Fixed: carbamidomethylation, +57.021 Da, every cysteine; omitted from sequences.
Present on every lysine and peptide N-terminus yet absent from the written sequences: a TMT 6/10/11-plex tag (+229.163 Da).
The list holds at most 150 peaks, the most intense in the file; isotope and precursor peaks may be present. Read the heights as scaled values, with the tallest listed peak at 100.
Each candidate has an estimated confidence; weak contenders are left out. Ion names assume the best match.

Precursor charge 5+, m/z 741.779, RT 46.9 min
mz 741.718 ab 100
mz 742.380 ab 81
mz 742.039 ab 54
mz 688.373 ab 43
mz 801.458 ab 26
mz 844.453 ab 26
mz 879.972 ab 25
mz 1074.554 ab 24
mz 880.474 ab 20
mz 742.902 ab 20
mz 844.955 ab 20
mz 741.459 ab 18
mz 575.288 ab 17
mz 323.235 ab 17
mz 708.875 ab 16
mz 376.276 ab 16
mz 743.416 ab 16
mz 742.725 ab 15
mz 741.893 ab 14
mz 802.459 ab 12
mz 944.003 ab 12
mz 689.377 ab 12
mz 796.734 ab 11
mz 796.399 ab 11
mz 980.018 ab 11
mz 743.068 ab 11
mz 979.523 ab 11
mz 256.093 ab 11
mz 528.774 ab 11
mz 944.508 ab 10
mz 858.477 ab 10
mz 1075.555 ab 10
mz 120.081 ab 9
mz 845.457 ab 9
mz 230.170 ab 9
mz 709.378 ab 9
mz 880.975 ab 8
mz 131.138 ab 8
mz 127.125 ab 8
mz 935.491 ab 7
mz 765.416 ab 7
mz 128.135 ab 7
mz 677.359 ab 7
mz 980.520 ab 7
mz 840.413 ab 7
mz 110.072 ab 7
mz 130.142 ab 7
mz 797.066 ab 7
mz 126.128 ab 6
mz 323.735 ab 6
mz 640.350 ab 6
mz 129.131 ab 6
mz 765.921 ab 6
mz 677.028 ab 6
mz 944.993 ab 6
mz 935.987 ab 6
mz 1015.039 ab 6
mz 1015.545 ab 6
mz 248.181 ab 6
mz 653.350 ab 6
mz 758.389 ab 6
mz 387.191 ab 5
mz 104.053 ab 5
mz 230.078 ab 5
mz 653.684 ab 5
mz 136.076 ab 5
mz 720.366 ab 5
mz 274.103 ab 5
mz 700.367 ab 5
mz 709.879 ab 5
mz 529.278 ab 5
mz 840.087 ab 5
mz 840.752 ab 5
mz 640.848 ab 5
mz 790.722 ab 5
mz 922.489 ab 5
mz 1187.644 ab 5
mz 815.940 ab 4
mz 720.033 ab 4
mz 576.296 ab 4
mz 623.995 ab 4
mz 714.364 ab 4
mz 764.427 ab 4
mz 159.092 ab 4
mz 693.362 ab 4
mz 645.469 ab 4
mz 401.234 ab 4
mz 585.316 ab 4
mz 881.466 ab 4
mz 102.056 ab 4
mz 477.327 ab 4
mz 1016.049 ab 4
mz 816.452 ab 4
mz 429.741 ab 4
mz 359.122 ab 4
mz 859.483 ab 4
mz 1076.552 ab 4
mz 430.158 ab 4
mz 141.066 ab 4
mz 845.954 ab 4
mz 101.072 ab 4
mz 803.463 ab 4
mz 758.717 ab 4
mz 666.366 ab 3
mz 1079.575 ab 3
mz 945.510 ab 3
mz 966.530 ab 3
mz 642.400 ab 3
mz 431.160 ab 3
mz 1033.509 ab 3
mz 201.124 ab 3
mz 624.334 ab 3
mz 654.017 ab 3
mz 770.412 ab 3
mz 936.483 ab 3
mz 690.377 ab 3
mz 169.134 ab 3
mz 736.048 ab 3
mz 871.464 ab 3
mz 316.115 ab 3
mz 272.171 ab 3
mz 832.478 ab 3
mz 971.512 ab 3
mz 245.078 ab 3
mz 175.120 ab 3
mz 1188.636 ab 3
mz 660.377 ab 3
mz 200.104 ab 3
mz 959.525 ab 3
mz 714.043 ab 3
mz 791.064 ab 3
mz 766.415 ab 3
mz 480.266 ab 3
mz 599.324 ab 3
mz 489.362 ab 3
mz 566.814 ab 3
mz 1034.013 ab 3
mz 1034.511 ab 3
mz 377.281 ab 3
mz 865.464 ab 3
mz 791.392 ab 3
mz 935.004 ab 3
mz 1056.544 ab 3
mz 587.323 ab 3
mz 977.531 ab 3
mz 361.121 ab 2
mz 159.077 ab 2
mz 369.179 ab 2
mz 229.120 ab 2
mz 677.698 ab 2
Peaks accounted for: 376.276: y1 | 645.469: y3 | 323.235: y3^2 | 566.814: y7^2 | 640.350: y8^2 | 708.875: y9^2 | 765.416: y10^2 | 815.940: y11^2 | 844.453: y12^2 | 879.972: y13^2 | 944.003: y14^2 | 979.523: y15^2 | 653.350: y15^3 | 1015.039: y16^2 | 677.028: y16^3 | 758.389: y18^3 | 796.399: y19^3 | 840.087: y20^3 | 575.288: b3 | 688.373: b4 | 801.458: b5 | 858.477: b6 | 959.525: b7 | 1074.554: b8 | 1187.644: b9 | 700.367: y9-17^2 | 871.464: y13-17^2 | 935.004: y14-18^2 | 935.491: y14-17^2 | 1056.544: b8-18 | 660.377: a4 | 141.066: internal-GT-18 | 159.077: internal-GT | 200.104: internal-AQ | 201.124: internal-DL-28 | 229.120: internal-DL | 230.078: internal-ND | 245.078: internal-DE | 256.093: internal-GTD-18 | 274.103: internal-GTD | 316.115: internal-DEA | 359.122: internal-NDE | 361.121: internal-MND | 387.191: internal-LGTD | 430.158: internal-NDEA | 101.072: imm. Q | 102.056: imm. E | 104.053: imm. M | 110.072: imm. H | 120.081: imm. F | 230.170: tag ion | 126.128: reporter | 127.125: reporter | 128.135: reporter | 129.131: reporter | 130.142: reporter | 131.138: reporter | 323.735: y3^2 iso1 | 377.281: y1 iso1 | 576.296: b3 iso1 | 640.848: y8^2 iso1 | 653.684: y15^3 iso1 | 654.017: y15^3 iso2 | 677.359: y16^3 iso1 | 677.698: y16^3 iso2 | 689.377: b4 iso1 | 690.377: b4 iso2 | 709.378: y9^2 iso1 | 709.879: y9^2 iso2 | 758.717: y18^3 iso1 | 765.921: y10^2 iso1 | 796.734: y19^3 iso1 | 797.066: y19^3 iso2 | 802.459: b5 iso1 | 803.463: b5 iso2 | 840.413: y20^3 iso1 | 840.752: y20^3 iso2 | 844.955: y12^2 iso1 | 845.457: y12^2 iso2 | 845.954: y12^2 iso3 | 859.483: b6 iso1 | 880.474: y13^2 iso1 | 880.975: y13^2 iso2 | 935.987: y14-17^2 iso1 | 936.483: y14-17^2 iso2 | 944.508: y14^2 iso1 | 980.018: y15^2 iso1 | 980.520: y15^2 iso2 | 1015.545: y16^2 iso1 | 1016.049: y16^2 iso2 | 1075.555: b8 iso1 | 1076.552: b8 iso2
Candidates, best first:
* ESELLGTDLMNDEAAQAGTLHFNEEDLRK | 0.99
Formula: C152[13C]8H256N40[15N]2O56S
Calculated monoisotopic mass: 3703.8405 Da
Explained intensity: 59%
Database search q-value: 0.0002
From protein: Proenkephalin-B (Pdyn, P06300)
Protein positions: 133-161
Observed mass: 3703.859 Da
Order taken from the database: E1-E3, D12-E13, N23-D26, L27-R28

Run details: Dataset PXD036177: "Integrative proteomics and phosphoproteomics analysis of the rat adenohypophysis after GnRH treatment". The sample was obtained from Rattus norvegicus. The sample: material: adenohypophysis; multiplexed conditions: negative control and GnRH (gonadorelin) treated. The protease here was trypsin. Acquired on Q Exactive HF with HCD.